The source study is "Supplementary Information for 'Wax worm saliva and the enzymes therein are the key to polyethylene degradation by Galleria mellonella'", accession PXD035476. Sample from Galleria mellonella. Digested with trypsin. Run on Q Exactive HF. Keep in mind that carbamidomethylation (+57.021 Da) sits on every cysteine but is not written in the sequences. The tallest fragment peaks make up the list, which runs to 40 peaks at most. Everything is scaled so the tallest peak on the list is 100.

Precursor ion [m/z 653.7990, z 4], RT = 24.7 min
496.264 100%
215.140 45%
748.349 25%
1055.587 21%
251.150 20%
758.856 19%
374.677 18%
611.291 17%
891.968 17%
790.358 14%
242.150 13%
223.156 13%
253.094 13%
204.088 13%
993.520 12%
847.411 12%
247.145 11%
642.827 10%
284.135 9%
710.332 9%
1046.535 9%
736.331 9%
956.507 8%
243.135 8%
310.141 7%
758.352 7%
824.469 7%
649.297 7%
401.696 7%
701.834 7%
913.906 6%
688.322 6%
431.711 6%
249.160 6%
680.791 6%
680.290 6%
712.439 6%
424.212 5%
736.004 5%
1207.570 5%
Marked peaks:
y_4: 496.264
y_5: 611.291
y_6: 748.349
y_6²⁺: 374.677
y_7: 847.411
y_7²⁺: 424.212
y_12²⁺: 701.834
y_16²⁺: 913.906
y_18³⁺: 688.322
y_20³⁺: 736.331
b_2: 243.135
y_14-NH3²⁺: 790.358
a_2: 215.140
prec-H2O⁴⁺: 649.297
internal-HN(+0.98): 253.094
Possible sequences:
#1 ELYGSVHN(+0.98)N(+0.98)GHSFSAYVHDPSHR (confidence 45%)
#2 ELYGSVHNN(+0.98)GHSFSAYVHDPSHR isolated at M+1 (confidence 30%)
#3 ELYGSVHN(+0.98)NGHSFSAYVHDPSHR isolated at M+1 (confidence 5%)
#4 something unlisted (confidence 20%)
The extra dalton could be deamidation or an isotope peak.
Measured neutral mass: 2611.167 Da